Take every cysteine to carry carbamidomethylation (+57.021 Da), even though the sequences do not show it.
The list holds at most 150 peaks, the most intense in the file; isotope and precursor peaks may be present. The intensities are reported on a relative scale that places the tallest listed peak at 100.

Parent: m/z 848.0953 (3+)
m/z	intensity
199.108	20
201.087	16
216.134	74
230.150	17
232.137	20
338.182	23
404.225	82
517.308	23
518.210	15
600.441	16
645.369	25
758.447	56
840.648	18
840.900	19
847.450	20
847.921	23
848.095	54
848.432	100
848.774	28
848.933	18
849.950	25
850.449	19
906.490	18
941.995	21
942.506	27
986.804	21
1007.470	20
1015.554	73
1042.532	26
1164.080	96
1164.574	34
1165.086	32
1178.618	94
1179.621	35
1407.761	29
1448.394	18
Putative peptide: SKDEAEALYQTKYQELQITAGR
Assignment confidence: confident
Mods: none | Elemental formula: C110H176N30O39 | Matched intensity: 81% | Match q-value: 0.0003 | Order not shown by the fragments: S1-K2, D3-E6, T11-K12, Q14-E15, T19-A20, G21-R22
What each peak is: 199.11 b2-17 | 201.09 int EA | 216.13 b2 | 230.15 int TK | 232.14 y2 | 404.23 y4 | 517.31 y5 | 645.37 y6 | 758.45 y7 | 848.10 parent^3 | 848.43 parent^3+i | 848.77 parent^3+2i | 849.95 y14^2 | 850.45 y14^2+i | 906.49 y15^2 | 942.00 y16^2 | 1007.47 b9 | 1015.55 y9 | 1164.08 y20^2 | 1164.57 y20^2+i | 1165.09 y20^2+2i | 1178.62 y10 | 1179.62 y10+i | 1407.76 y12

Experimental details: The peptides result from digestion with trypsin. Instrument | Q Exactive.